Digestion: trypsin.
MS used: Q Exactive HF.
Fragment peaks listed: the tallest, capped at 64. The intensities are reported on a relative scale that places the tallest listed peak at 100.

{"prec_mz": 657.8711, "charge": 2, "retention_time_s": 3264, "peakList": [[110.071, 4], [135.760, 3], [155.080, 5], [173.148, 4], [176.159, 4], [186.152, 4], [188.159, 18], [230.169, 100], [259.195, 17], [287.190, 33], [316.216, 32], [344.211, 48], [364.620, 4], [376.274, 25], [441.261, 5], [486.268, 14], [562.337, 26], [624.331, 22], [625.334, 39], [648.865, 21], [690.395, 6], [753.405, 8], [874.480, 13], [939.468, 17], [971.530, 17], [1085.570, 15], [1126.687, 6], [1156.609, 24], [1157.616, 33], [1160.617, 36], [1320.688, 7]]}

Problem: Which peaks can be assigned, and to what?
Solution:
376.274	y1
562.337	y3
690.395	y4
874.480	y6
971.530	y7
486.268	y7^2+
287.190	b1
344.211	b2
441.261	b3
753.405	b6
939.468	b8
259.195	a1
316.216	a2
648.865	prec-H2O^2+
155.080	GP internal
230.169	intact tag

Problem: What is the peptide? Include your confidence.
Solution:
#1 [TMT6plex]-GGPPSQGEK[TMT6plex] - firm

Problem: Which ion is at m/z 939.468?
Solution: Identity of m/z 939.468: b8 - the first 8 residues (GGPPSQGE), charge 1+.

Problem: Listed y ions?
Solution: y1, y3, y4, y6 and y7.

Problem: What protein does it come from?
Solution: Ribosome biogenesis regulatory protein homolog (Rrs1, A1A5P2, Rattus norvegicus), residues 325 to 333.

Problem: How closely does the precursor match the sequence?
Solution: Theoretical m/z = 657.8745, thus error = -5.2 ppm.